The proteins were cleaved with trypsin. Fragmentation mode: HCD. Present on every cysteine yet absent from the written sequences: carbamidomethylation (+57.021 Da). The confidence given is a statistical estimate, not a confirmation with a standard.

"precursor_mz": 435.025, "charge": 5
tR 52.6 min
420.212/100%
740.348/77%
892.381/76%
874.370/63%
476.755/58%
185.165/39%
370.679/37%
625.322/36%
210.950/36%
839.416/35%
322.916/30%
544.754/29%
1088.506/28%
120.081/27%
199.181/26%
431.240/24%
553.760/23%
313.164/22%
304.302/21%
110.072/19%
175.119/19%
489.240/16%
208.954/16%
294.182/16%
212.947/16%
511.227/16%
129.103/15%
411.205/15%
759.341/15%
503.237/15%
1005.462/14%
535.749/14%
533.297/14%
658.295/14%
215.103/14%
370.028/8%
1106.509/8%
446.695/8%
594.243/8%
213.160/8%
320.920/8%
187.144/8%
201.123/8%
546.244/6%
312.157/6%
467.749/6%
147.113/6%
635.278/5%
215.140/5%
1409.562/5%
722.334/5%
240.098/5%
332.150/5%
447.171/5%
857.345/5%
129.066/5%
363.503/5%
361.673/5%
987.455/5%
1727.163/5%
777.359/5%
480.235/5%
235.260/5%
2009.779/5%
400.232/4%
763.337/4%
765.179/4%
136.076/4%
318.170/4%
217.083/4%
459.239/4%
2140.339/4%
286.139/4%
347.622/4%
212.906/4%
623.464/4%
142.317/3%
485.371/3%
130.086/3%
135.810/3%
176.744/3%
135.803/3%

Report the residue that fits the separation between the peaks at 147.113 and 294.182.
With a residue mass of 147.068, phenylalanine (F) matches the gap of 147.069.

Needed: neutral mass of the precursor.
By the relation M = (m/z − 1.00728) × 5, M is 2170.089 Da.

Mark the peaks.
147.113 (y1) | 294.182 (y2) | 431.240 (y3) | 625.322 (y5) | 313.164 (y5++) | 740.348 (y6) | 370.679 (y6++) | 839.416 (y7) | 420.212 (y7++) | 476.755 (y8++) | 318.170 (y8+++) | 533.297 (y9++) | 777.359 (b6) | 892.381 (b7) | 446.695 (b7++) | 1005.462 (b8) | 503.237 (b8++) | 1106.509 (b9) | 553.760 (b9++) | 129.103 (y1-H2O) | 130.086 (y1-NH3) | 722.334 (y6-H2O) | 361.673 (y6-H2O++) | 411.205 (y7-H2O++) | 467.749 (y8-H2O++) | 240.098 (b2-H2O) | 511.227 (b4-H2O) | 658.295 (b5-H2O) | 759.341 (b6-H2O) | 874.370 (b7-H2O) | 987.455 (b8-H2O) | 1088.506 (b9-H2O) | 544.754 (b9-H2O++) | 185.165 (internal IV-CO) | 187.144 (internal IT-CO) | 213.160 (internal IV) | 215.103 (internal VD) | 215.140 (internal IT) | 217.083 (internal TD) | 447.171 (internal DGHH) | 110.072 (imm. H) | 120.081 (imm. F)

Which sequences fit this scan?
{"EQDRFTDITLIVDGHHFK": "99%"}

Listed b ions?
b6, b7, b8 and b9.

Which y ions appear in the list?
y1, y2, y3, y5, y6, y7, y8 and y9.

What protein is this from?
Zinc finger protein 131 (ZNF131, P52739), residues 29 to 46.

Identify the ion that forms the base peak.
Ion y7++ is the peak at m/z 420.212: the last 7 residues (VDGHHFK), charge 2+.